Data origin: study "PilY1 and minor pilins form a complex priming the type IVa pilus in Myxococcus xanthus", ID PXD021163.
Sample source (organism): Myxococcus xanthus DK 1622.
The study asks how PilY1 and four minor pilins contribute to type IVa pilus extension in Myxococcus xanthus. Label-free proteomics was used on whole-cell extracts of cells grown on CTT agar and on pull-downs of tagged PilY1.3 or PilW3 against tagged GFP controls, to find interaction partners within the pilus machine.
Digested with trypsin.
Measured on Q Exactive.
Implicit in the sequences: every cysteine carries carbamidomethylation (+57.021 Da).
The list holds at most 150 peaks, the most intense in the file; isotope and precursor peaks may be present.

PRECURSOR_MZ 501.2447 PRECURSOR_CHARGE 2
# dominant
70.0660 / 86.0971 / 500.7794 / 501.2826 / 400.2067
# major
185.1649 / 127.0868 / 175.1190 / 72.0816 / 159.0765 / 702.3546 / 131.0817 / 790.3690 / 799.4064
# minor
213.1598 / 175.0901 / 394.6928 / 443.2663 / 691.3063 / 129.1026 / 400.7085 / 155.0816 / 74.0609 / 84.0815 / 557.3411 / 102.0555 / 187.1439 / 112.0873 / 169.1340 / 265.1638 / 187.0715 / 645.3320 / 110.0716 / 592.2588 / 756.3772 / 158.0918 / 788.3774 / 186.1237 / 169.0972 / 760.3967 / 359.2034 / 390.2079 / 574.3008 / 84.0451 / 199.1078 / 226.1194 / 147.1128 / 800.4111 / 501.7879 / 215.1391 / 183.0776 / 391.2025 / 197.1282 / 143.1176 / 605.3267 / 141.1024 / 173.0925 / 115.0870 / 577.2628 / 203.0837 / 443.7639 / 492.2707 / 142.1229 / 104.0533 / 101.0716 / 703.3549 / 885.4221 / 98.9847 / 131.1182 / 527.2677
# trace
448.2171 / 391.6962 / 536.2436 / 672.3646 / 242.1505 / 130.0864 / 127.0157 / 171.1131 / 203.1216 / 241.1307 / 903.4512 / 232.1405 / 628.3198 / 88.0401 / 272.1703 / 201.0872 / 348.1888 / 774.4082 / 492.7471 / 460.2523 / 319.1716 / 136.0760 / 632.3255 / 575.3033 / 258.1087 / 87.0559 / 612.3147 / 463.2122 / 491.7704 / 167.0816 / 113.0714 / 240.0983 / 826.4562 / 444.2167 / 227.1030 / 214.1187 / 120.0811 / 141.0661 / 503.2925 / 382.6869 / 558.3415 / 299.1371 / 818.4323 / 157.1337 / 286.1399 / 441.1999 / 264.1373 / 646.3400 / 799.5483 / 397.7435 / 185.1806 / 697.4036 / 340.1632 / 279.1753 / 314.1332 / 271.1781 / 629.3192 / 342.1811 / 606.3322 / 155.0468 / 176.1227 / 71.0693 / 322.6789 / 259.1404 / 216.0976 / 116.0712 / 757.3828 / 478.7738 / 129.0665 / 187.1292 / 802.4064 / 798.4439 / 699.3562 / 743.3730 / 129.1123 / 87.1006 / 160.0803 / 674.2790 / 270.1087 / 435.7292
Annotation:
- 70.0660: Imm-P
- 71.0693: Imm-P 13C
- 74.0609: Imm-T
- 87.0559: Imm-N
- 104.0533: Imm-M
- 112.0873: Imm-R-NH3
- 129.1123: Imm-R
- 158.0918: y1-NH3
- 175.0901: a2
- 175.1190: y1
- 176.1227: y1 13C
- 203.0837: b2
- 226.1194: int(PGA)
- 286.1399: int(TPS)
- 340.1632: int(PGAN)
- 342.1811: y3-NH3
- 359.2034: y3
- 391.2025: y8-H2O++
- 391.6962: y8-NH3++
- 400.2067: y8++
- 400.7085: y8++ 13C
- 460.2523: y4
- 574.3008: y5
- 575.3033: y5 13C
- 645.3320: y6
- 646.3400: y6 13C
- 702.3546: y7
- 703.3549: y7 13C
- 799.4064: y8
- 800.4111: y8 13C
Peptide matches:
  AMPGANTPSR [0.99]
Mods: none; Theoretical neutral mass: 1000.4760 Da; Bond coverage: 7 of 9; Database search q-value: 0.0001; Organism: Myxococcus xanthus